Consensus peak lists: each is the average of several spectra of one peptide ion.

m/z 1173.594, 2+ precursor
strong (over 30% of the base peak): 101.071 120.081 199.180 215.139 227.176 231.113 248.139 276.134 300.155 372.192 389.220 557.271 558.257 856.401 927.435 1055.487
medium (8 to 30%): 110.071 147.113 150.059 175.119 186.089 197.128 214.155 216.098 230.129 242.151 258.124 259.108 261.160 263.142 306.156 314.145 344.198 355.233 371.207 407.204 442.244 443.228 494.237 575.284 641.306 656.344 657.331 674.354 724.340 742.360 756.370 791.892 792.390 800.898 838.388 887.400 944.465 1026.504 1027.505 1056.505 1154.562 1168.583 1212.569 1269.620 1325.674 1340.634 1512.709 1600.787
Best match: QFLADVPAHTSFTNAQLLEIM
Confidence: 0.90
Modifications: none | Calculated monoisotopic mass: 2345.1726 Da | Share of listed intensity explained: 72% | Source protein: Protein phosphatase CheZ (cheZ, P0A9H9)
Peak assignments: a1+ (101.071) | immonium H (110.071) | immonium F (120.081) | y1+ (150.059) | int NA (186.089) | int VP (197.128) | int LL-CO (199.180) | int QL-CO (214.155) | int TN (216.098) | int LL (227.176) | int QL (242.151) | a2+ (248.139) | b2-H2O+ (258.124) | b2-NH3+ (259.108) | int FL (261.160) | y2+ (263.142) | b2+ (276.134) | int LAD (300.155) | int PAH (306.156) | int NAQ (314.145) | int QLL (355.233) | b3-H2O+ (371.207) | b3-NH3+ (372.192) | b3+ (389.220) | int PAHT (407.204) | b4-H2O+ (442.244) | b4-NH3+ (443.228) | int PAHTS (494.237) | b5-H2O+ (557.271) | b5-NH3+ (558.257) | b5+ (575.284) | int PAHTSF (641.306) | b6-H2O+ (656.344) | b6-NH3+ (657.331) | b6+ (674.354) | b14-H2O++ (756.370) | b15-H2O++ (791.892) | b15-NH3++ (792.390) | b15++ (800.898) | b16-NH3++ (856.401) | y19-NH3++ (1027.505) | b14-NH3+ (1512.709) | b15+ (1600.787)

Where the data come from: The biological source of the sample is Escherichia coli. Fragmentation | HCD.